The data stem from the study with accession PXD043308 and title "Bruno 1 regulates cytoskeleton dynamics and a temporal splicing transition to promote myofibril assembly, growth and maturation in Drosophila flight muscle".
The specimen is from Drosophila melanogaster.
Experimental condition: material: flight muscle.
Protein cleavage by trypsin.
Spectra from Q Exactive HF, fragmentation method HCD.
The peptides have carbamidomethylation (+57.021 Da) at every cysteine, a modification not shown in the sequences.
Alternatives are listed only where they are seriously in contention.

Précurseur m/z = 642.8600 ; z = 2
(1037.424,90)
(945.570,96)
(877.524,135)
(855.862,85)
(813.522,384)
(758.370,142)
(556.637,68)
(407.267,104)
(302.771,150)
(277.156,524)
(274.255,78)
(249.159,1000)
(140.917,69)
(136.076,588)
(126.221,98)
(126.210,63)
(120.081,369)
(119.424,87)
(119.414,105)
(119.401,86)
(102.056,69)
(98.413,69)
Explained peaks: 407.267 (y3), 877.524 (y7), 277.156 (b2), 813.522 (y7-CH4SO), 249.159 (a2), 120.081 (F immonium), 136.076 (Y immonium)
Candidate sequences:
- YLMPLLM[Oxidation]LFK (90%)
Chemical formula: C63H101N11O13S2 | Matched intensity: 70% | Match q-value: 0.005 | Source protein: RE71995p (Osi9, Q8SZP1) | Location: 141-150 | Order not shown by the fragments: Y1-L2, P4-M7, L8-K10